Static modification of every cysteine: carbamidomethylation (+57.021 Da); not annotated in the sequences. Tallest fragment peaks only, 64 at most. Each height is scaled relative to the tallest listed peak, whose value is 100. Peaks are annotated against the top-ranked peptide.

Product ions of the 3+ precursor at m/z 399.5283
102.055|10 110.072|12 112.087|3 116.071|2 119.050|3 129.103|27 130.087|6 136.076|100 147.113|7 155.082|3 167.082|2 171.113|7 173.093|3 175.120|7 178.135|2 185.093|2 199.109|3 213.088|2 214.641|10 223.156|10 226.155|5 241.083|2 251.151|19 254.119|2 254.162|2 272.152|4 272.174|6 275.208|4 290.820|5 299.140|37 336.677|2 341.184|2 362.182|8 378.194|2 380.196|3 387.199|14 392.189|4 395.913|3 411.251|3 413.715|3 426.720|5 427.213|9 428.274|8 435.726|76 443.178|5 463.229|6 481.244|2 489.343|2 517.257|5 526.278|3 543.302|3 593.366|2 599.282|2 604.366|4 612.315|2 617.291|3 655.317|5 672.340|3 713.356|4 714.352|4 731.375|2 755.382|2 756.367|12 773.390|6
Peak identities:
  102.055 immonium E
  112.087 immonium R-NH3
  136.076 immonium Y
  171.113 internal PT-CO
  175.120 y1
  199.109 internal PT
  214.641 y3++
  254.162 y2-H2O
  272.152 y4++
  272.174 y2
  290.820 y7+++
  299.140 a2
  336.677 y5++
  378.194 y6-H2O++
  387.199 y6++
  411.251 y3-NH3
  426.720 y7-H2O++
  427.213 y7-NH3++
  428.274 y3
  435.726 y7++
  443.178 internal PTED
  517.257 y8++
  526.278 y4-NH3
  543.302 y4
  599.282 internal PTEDR
  655.317 y5-NH3
  672.340 y5
  755.382 y6-H2O
  756.367 y6-NH3
  773.390 y6
Plausible peptides: {"YYPTEDRPR": "almost certain, 99%"}
Chemical formula: C53H77N15O17
Mass error: +0.7 ppm
From protein: Large ribosomal subunit protein eL6 (DPMN_010615, A0A9D4RZ92)

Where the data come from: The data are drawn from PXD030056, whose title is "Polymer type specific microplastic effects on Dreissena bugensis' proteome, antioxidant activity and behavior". Species sampled: Dreissena rostriformis bugensis. Quagga mussels (Dreissena bugensis) were exposed for nine days to microplastic particles of polyamide, polyethylene terephthalate, polystyrene or polylactic acid, or to ground mussel shell as a natural particle control. Behaviour, antioxidant enzyme activity and the digestive gland proteome were compared between exposure groups. Conditions of this sample: material: digestive gland. Enzyme: trypsin. The mass spectrometer used for acquisition was Q Exactive HF-X.